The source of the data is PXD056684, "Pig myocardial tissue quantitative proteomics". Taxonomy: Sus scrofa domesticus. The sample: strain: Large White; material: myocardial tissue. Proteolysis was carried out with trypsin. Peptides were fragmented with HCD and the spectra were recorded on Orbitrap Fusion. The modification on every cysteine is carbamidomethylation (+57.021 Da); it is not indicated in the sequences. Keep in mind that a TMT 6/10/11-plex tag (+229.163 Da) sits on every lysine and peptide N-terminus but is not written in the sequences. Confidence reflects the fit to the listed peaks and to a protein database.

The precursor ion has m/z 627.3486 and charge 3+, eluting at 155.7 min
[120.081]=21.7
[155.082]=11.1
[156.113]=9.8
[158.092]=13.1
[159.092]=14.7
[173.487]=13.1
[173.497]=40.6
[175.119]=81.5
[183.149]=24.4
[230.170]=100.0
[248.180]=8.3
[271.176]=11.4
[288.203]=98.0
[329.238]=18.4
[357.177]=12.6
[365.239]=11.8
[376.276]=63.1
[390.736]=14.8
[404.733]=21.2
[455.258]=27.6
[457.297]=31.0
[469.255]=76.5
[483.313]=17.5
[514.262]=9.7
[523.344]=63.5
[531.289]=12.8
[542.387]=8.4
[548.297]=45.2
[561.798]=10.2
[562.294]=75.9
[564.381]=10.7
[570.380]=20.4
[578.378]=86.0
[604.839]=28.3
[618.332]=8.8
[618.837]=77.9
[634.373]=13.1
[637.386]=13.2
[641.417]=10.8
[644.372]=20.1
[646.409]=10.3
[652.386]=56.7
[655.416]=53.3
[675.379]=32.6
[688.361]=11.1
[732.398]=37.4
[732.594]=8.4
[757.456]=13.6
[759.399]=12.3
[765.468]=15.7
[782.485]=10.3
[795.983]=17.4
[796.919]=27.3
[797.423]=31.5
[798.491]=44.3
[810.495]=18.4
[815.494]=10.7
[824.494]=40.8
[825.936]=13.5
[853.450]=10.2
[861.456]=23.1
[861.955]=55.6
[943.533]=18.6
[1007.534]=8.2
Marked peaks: none
Proposed peptides: unknown
Neutral mass: 1879.024 Da